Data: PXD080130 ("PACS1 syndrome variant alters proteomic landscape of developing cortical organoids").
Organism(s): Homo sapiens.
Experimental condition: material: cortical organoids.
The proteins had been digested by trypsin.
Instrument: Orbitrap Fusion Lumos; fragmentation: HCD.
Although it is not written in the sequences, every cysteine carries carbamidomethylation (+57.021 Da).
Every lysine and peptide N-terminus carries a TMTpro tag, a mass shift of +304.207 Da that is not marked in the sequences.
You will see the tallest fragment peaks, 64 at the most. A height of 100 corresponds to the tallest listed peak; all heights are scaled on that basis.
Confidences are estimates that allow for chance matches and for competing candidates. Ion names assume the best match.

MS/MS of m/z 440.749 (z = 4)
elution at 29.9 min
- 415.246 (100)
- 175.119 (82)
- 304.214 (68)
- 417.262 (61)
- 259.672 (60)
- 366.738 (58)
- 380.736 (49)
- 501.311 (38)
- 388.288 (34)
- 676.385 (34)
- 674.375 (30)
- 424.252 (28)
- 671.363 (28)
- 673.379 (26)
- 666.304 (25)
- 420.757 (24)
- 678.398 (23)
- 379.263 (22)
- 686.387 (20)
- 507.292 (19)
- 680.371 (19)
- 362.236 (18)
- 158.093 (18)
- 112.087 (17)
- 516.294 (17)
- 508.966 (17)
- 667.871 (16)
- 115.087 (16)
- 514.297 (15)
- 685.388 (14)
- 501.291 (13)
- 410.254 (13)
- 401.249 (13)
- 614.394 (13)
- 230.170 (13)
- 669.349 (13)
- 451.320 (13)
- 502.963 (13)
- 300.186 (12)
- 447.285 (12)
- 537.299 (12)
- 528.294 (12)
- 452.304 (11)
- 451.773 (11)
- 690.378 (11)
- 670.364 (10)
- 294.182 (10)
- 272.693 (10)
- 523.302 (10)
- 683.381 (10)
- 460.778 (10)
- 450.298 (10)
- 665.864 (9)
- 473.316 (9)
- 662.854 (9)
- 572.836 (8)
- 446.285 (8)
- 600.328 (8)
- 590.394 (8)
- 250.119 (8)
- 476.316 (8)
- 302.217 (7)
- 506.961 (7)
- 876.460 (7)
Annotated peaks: {"175.119": "y1 +R", "304.214": "y2^2+ +K", "417.262": "y4^2+ +PE", "362.236": "b1 +G", "259.672": "b2^2+ +R", "380.736": "b4^2+ +IE", "158.093": "y1-17", "590.394": "y2-17", "451.773": "y5-98^2+", "516.294": "y6-98^2+", "572.836": "y7-98^2+", "501.311": "b2-17", "614.394": "b3-17", "415.246": "b5-98^2+", "528.294": "b7-98^2+", "112.087": "immonium R-17"}
What it could be:
* GRIES(+79.97)PEKR (0.99)
Chemical formula: C60[13C]14H129N18[15N]4O24P
Backbone bonds with an ion: 6 of 8
Observed mass: 1758.967 Da